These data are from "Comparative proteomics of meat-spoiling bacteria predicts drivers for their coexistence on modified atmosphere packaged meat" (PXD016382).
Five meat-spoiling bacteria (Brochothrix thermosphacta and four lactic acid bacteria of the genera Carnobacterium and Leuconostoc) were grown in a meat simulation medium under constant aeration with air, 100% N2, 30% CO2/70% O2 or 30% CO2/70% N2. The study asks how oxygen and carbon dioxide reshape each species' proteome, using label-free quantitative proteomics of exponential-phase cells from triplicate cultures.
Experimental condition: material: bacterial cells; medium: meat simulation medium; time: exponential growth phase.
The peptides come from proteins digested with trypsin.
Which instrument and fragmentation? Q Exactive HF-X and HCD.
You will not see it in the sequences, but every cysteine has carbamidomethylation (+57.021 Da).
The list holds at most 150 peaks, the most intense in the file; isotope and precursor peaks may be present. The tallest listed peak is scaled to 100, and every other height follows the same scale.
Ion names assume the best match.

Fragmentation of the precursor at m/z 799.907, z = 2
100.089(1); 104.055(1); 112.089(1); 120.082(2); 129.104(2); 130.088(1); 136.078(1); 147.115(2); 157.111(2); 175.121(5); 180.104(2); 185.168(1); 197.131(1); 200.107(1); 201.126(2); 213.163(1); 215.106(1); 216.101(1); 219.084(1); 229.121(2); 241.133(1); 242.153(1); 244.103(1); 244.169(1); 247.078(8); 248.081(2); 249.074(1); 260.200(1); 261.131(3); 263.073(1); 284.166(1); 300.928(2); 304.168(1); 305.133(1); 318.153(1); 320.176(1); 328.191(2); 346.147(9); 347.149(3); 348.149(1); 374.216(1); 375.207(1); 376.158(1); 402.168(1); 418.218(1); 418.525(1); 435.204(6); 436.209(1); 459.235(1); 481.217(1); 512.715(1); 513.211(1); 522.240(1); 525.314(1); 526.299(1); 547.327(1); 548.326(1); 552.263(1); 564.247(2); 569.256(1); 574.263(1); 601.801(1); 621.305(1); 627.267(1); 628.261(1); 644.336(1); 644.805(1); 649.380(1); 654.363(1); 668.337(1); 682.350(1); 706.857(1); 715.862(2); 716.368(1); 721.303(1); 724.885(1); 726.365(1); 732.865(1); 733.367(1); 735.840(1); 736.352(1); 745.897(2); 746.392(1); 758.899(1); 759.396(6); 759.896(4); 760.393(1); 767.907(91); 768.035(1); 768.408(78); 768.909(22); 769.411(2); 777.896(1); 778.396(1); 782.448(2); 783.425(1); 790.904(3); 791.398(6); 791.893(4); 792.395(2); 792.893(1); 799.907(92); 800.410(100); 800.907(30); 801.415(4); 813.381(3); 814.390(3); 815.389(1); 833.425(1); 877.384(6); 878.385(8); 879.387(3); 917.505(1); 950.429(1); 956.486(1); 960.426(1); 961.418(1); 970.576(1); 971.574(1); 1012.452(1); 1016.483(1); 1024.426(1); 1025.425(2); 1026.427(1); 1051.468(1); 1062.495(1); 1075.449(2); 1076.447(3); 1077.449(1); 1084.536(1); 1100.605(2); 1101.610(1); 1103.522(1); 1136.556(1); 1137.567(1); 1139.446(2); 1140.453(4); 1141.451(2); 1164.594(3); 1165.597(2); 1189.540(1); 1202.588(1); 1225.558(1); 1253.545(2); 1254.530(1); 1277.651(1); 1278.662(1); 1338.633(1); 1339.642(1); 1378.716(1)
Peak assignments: 800.41 precursor^2 iso1, 799.91 precursor^2, 767.91 precursor-CH4SO^2, 768.41 precursor-CH4SO^2 iso1, 800.91 precursor^2 iso2, 768.91 precursor-CH4SO^2 iso2, 435.20 b3, 791.40 precursor-NH3^2, 175.12 y1, 791.89 precursor-NH3^2 iso1, 801.42 precursor^2 iso3, 790.90 precursor-H2O^2, 1164.59 y10, 792.40 precursor-NH3^2 iso2, 769.41 precursor-CH4SO^2 iso3, 564.25 b4, 1100.61 y10-CH4SO, 1165.60 y10 iso1, 157.11 y1-H2O, 950.43 b8, 574.26 b10-NH3^2, 305.13 y2-NH3, 104.06 Imm-M, 1101.61 y10-CH4SO iso1, 436.21 b3 iso1, 418.22 y7^2, 136.08 Imm-Y, 792.89 precursor-NH3^2 iso3, 1277.65 b11, 1051.47 b9, 112.09 Imm-R-NH3, 649.38 y5, 1278.66 b11 iso1, 320.18 b2
Possible identities: {"RYDEVTGETILM[Oxidation]R": "90%"}
Modifications: oxidation on M12
Backbone bonds with an ion: 8 of 12
Source protein: Aspartyl/glutamyl-tRNA(Asn/Gln) amidotransferase subunit B (gatB, A0AAW9JTS0)
Position in protein: 248-260
Neutral mass: 1597.799 Da
Order taken from the database: R1-Y2, V5-T6, G7-E8